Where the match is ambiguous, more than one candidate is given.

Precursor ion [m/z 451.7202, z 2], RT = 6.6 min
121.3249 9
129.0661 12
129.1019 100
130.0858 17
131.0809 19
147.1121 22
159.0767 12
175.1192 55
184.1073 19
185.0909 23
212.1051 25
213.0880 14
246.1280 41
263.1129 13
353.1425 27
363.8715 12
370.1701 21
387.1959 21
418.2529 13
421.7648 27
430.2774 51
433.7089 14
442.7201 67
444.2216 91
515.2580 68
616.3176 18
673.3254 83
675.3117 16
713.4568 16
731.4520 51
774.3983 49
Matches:
1. QTGTAGPDR, very high
Matched intensity: 48% | Cleavages seen: 5 of 8 | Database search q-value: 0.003 | From protein: Thymocyte nuclear protein 1 (Thyn1, Q91YJ3) | Protein's organism: Mus musculus
Fragment assignments:
121.3249 9 unassigned
129.0661 12 int. AG
129.1019 100 unassigned
130.0858 17 unassigned
131.0809 19 int. TG-CO
147.1121 22 unassigned
159.0767 12 int. TG
175.1192 55 y1
184.1073 19 unassigned
185.0909 23 unassigned
212.1051 25 b2-H2O
213.0880 14 b2-NH3
246.1280 41 unassigned
263.1129 13 unassigned
353.1425 27 unassigned
363.8715 12 unassigned
370.1701 21 b4-H2O
387.1959 21 y3
418.2529 13 unassigned
421.7648 27 unassigned
430.2774 51 unassigned
433.7089 14 unassigned
442.7201 67 parent-H2O^2
444.2216 91 y4
515.2580 68 y5
616.3176 18 unassigned
673.3254 83 y7
675.3117 16 unassigned
713.4568 16 unassigned
731.4520 51 unassigned
774.3983 49 unassigned

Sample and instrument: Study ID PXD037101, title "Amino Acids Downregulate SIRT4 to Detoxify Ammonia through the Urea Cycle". The sample was taken from Mus musculus. Experimental condition: material: liver; extract: carbamyl-lysine peptide immunoenrichment. The protease used was trypsin. The spectra come from Orbitrap Fusion Lumos, and fragmentation was by HCD.